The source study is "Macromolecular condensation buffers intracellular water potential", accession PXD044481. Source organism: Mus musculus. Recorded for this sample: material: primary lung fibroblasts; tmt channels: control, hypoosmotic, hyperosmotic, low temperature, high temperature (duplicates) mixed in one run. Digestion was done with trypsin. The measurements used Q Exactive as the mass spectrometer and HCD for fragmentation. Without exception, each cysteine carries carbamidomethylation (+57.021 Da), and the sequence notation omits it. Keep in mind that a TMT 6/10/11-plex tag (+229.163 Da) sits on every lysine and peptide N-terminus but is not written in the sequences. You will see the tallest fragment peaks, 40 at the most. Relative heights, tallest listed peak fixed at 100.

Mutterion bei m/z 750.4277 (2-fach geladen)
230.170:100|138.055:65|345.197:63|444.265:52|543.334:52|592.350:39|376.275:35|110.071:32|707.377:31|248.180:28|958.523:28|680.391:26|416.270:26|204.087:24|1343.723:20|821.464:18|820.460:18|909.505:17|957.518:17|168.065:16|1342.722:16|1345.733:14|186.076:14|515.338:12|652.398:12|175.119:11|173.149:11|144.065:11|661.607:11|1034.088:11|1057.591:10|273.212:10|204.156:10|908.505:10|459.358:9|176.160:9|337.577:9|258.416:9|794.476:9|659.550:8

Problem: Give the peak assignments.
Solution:
y1 +K: 376.275
y3 +SE: 592.350
y4 +D: 707.377
y5 +I: 820.460
y6 +H: 957.518
b1 +D: 345.197
b2 +V: 444.265
b3 +V: 543.334
b4 +H: 680.391
b6 +ID: 908.505
a2: 416.270
a3: 515.338
a4: 652.398
immonium H: 110.071
intact tag: 230.170
y5 iso1: 821.464

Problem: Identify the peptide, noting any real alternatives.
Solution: DVVHIDSEK (confidence 99%)

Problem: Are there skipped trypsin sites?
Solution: None were missed.

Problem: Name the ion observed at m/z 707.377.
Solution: m/z 707.377 is due to y4, that is, the last 4 residues (DSEK), charge 1+.

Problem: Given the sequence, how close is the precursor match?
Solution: The computed m/z is 750.4271; the error is therefore +0.8 ppm.